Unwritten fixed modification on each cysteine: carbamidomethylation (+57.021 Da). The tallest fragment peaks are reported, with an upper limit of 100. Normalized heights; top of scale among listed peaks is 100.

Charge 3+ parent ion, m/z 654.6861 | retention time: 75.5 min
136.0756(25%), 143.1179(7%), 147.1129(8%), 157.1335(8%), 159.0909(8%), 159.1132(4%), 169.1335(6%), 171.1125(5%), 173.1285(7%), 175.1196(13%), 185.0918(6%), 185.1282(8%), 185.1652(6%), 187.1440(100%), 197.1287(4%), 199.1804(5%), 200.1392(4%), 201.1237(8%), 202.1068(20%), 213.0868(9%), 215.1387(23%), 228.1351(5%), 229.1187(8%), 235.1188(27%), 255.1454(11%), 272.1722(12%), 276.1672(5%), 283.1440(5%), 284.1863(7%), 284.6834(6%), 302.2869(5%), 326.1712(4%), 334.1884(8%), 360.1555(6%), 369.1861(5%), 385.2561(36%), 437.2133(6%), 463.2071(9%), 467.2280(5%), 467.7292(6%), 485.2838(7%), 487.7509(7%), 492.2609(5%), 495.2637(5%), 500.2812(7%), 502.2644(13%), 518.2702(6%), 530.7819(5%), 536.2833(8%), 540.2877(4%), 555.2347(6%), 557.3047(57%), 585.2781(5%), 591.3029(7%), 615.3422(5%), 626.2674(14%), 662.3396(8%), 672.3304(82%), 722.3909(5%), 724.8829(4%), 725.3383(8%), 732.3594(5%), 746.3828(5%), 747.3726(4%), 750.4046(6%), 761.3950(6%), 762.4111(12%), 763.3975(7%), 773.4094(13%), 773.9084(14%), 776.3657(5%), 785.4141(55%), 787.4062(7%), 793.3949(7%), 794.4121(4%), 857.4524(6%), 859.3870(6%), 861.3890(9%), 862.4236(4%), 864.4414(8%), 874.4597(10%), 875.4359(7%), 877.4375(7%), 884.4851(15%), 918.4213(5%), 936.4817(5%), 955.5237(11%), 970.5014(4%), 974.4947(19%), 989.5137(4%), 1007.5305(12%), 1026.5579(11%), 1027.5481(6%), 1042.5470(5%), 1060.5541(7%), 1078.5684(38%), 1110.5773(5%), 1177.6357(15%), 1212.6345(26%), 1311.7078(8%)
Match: TLTTPHVWAAVIDGDLPR
Reliability: secure
Monoisotopic mass: 1961.0371 Da
Precursor error: -0.3 ppm
Intensity explained: 63%
Cleavages seen: 15 of 17
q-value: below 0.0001
Observed mass: 1961.036 Da
Matched peaks: 187.14: a2 | 672.33: y6 | 557.30: y5 | 785.41: y7 | 1078.57: b10 | 385.26: y3 | 235.12: internal PH | 1212.63: y11 | 215.14: b2 | 884.49: y8 | 1177.64: b11 | 773.91: y14++ iso1 | 175.12: y1 | 773.41: y14++ | 272.17: y2 | 1007.53: b9 | 255.15: y2-NH3 | 1026.56: y10 | 955.52: y9 | 874.46: y16++ | 1311.71: y12 | 334.19: internal PHV | 159.09: imm(W) | 201.12: internal ID-CO | 229.12: internal ID | 662.34: internal PHVWAA | 143.12: internal AV-CO | 500.28: y4 | 591.30: internal PHVWA | 1060.55: b10-H2O | 750.40: b7 | 437.21: internal TTPH | 530.78: b10-H2O++ | 936.48: b8 | 171.11: internal AV | 495.26: b9-H2O++ | 197.13: b2-H2O | 989.51: b9-H2O | 724.88: y13++ | 326.17: internal DLP

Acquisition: The material is from Ectocarpus siliculosus. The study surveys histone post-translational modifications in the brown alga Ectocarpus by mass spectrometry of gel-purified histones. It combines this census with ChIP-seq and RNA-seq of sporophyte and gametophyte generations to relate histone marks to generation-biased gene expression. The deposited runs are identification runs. Sample conditions: strain: Ec32; material: histones from isolated nuclei; extract: acid-extracted histones, SDS-PAGE gel band, protease digest. Protease: trypsin. Instrument: Q Exactive HF-X, HCD.